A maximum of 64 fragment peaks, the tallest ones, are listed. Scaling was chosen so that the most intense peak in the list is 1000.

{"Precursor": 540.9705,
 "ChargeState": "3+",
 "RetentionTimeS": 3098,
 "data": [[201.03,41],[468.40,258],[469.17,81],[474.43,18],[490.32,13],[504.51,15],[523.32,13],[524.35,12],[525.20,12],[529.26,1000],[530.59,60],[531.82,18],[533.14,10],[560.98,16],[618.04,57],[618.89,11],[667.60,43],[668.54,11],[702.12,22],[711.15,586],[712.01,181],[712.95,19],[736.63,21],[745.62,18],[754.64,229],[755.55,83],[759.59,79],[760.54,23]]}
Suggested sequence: ISSVNIHVEGIVPEK (confidence 99%)
Chemical formula: C72H121N19O23
Theoretical neutral mass: 1619.8883 Da
Intensity explained: 42%
Cleavages seen: 4 of 14
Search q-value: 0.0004
Protein match: Alkaline shock protein (AX245_09465, R4ZAV0)
Position in protein: 98-112
Taxon: Streptococcus agalactiae
Order not shown by the fragments: N5-K15
Peak annotations:
- y13^2, 711.15
- y13-H2O^3, 468.40
- y14^2, 754.64
- y11^2, 618.04
- y12^2, 667.60
- b2, 201.03
- y13-H2O^2, 702.12

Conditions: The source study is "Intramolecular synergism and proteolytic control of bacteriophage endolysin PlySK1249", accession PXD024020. Organisms in this study: Streptococcus agalactiae FSL S3-026 and Streptococcus dysgalactiae subsp. equisimilis SK1249. The study examines how the multidomain architecture of the Streptococcus dysgalactiae phage endolysin PlySK1249 (amidase, LysM binding and CHAP endopeptidase domains) contributes to lysis and how host cell wall proteases cleave it. LC-MS/MS was used for three purposes: peptidoglycan digests from the full enzyme and truncated constructs, gel bands of proteolysed endolysin, and size-exclusion fractions of a cell wall protein extract, to identify the proteases. Proteins were digested with trypsin. The fragment scans are low resolution (about ±0.5 m/z).